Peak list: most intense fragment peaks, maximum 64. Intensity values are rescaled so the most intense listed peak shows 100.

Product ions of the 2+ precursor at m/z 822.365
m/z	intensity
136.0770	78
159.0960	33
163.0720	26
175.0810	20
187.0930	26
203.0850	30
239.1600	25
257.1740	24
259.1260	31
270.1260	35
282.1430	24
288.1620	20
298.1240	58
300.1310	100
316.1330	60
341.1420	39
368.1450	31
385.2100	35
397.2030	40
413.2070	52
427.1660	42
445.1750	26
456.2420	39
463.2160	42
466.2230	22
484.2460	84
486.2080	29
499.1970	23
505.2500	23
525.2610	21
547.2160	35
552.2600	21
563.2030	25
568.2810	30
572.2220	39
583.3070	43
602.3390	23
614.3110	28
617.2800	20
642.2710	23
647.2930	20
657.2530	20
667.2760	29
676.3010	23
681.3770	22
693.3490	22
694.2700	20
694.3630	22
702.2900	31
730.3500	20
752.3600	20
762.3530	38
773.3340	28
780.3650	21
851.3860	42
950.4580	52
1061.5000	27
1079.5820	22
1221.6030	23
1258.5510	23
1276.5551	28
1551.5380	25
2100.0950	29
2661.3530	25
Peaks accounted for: [(136.0770, "imm(Y)"), (163.0720, "y2"), (187.0930, "b2-H2O"), (413.2070, "int(PSDI)"), (427.1660, "int(EWE-H2O)"), (445.1750, "int(EWE)"), (484.2460, "int(PSDIA)"), (547.2160, "y5-H2O"), (552.2600, "b5"), (583.3070, "int(PSDIAV)"), (667.2760, "b6"), (694.2700, "y6"), (752.3600, "a7"), (762.3530, "b7-H2O"), (780.3650, "b7"), (851.3860, "b8"), (950.4580, "b9"), (1061.5000, "b10-H2O"), (1258.5510, "y12-H2O"), (1276.5551, "y12")]
Best candidate: GFYPSDIAVEWESSG
Assignment confidence: 99%
Mods: none | Share of listed intensity explained: 36% | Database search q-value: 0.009 | From protein: Immunoglobulin heavy constant gamma 3 (IGHG3, P01860) | Residues: 301-315

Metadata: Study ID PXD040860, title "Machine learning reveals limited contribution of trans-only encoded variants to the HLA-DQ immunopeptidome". Taxonomy: Homo sapiens. Conditions of this sample: run type: fraction series; strain: IHW09052; material: HLA-homozygous B lymphoblastoid cells; medium: RPMI with 15% fetal bovine serum and sodium pyruvate; extract: HLA-DQ-bound peptides (SPVL3 antibody affinity eluate); fraction: RP-HPLC fraction 25. Protease treatment was omitted before the peptides were measured. Spectra from TripleTOF 5600.